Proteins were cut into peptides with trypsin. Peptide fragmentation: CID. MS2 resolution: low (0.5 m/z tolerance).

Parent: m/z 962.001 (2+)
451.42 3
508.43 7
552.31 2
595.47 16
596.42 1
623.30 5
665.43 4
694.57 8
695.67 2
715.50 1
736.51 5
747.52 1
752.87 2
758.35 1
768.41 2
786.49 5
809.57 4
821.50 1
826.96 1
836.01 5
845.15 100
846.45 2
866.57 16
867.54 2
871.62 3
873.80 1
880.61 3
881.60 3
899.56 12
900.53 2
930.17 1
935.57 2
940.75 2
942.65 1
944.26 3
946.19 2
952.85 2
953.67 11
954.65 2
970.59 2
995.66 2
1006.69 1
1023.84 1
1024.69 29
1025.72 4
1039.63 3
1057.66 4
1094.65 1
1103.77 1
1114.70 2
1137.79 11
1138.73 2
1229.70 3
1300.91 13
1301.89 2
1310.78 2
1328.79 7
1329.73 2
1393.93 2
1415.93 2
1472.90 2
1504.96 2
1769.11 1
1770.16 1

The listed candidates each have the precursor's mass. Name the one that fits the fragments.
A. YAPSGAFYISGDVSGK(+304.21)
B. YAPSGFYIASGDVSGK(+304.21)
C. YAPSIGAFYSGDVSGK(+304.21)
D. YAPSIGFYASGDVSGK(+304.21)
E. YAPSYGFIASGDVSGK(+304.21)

Candidate B, YAPSGFYIASGDVSGK(+304.21). Matching b and y ions: 18 for A, 24 for B, 18 for C, 21 for D and 22 for E.

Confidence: 0.99
Labelled peaks: 451.42: y1, 508.43: y2, 595.47: y3, 596.42: y3 13C, 623.30: b6, 694.57: y4, 695.67: y4 13C, 786.49: b7, 809.57: y5, 845.15: y14++, 866.57: y6, 867.54: y6 13C, 880.61: y15++, 881.60: b8-H2O, 899.56: b8, 900.53: b8 13C, 953.67: y7, 954.65: y7 13C, 970.59: b9, 1024.69: y8, 1025.72: y8 13C, 1039.63: b10-H2O, 1057.66: b10, 1137.79: y9, 1138.73: y9 13C, 1229.70: b12, 1300.91: y10, 1301.89: y10 13C, 1328.79: b13, 1329.73: b13 13C, 1415.93: b14